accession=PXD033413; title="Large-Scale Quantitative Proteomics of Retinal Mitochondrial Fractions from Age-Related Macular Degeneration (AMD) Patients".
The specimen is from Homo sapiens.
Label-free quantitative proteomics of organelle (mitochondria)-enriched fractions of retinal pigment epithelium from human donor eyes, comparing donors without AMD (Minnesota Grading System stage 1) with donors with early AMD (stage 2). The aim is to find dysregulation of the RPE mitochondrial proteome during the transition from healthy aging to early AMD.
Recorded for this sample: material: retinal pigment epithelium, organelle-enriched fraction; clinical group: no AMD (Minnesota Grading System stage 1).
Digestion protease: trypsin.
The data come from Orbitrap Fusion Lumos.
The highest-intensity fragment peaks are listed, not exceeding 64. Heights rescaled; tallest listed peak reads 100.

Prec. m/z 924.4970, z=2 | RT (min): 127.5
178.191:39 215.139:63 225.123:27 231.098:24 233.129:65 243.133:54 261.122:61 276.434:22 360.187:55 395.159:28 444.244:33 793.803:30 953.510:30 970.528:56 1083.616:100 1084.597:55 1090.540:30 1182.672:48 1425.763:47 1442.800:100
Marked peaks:
- y4, 444.244
- y8, 970.528
- y9, 1083.616
- y10, 1182.672
- y12, 1442.800
- b2, 243.133
- y8-NH3, 953.510
- y12-NH3, 1425.763
- b2-H2O, 225.123
- a2, 215.139
- internal YP-CO, 233.129
- internal YP, 261.122
Candidates:
1) EIYPYVIQELRPTLN, strong
Formula: C86H134N20O25 | Monoisotopic mass: 1846.9829 Da | Precursor error: -1.9 ppm | From protein: Cytochrome c oxidase subunit 5A, mitochondrial (COX5A, P20674) | Organism: Homo sapiens | Measured neutral mass: 1846.979 Da | Cleavage: one end was not made by the enzyme | Order taken from the database: E1-I2, P4-Y5, Q8-R11, P12-N15